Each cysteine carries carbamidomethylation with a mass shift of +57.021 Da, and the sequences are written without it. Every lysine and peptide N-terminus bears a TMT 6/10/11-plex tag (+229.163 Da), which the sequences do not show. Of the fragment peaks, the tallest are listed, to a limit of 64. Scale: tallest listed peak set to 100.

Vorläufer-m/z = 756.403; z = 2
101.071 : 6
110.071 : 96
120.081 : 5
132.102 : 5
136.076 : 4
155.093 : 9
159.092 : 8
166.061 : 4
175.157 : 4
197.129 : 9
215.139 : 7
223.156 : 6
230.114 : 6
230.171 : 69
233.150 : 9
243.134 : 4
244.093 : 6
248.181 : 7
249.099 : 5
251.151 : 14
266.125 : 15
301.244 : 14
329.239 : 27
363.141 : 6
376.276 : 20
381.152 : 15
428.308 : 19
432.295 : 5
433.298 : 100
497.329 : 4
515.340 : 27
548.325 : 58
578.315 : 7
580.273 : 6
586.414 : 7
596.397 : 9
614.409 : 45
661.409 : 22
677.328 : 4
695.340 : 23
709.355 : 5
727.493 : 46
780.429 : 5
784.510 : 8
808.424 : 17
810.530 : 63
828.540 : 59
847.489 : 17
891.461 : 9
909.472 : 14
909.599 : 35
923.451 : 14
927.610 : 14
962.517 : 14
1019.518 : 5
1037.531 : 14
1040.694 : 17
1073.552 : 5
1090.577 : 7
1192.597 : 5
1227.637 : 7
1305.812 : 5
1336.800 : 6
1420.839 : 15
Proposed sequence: FCTGLTQIETL (prob. 90%)
Mods: only the fixed ones
Backbone bonds with an ion: 6 of 10
Protein's organism: Homo sapiens
Measured neutral mass: 1510.791 Da
Cleavage: one end was not made by the enzyme
Residues the ladder does not order: F1-G4, I8-E9
What each peak is:
101.071 → Imm-Q
120.081 → Imm-F
132.102 → y_1
215.139 → y_2-H2O
230.171 → whole tag
233.150 → y_2
677.328 → b_4-H2O
695.340 → b_4
780.429 → a_5
808.424 → b_5
891.461 → b_6-H2O
909.472 → b_6
1019.518 → b_7-H2O
1037.531 → b_7

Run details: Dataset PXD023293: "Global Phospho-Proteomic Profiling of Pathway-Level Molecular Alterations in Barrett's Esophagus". Biological source: Homo sapiens. Sample conditions: material: esophageal biopsy; multiplexed: Barrett's esophagus, paired adjacent normal and non-Barrett's control biopsies. The enzyme used for digestion was trypsin. These spectra were measured on Q Exactive HF-X. Multiply charged fragments may be listed at their singly charged m/z, since the data were charge-deconvoluted.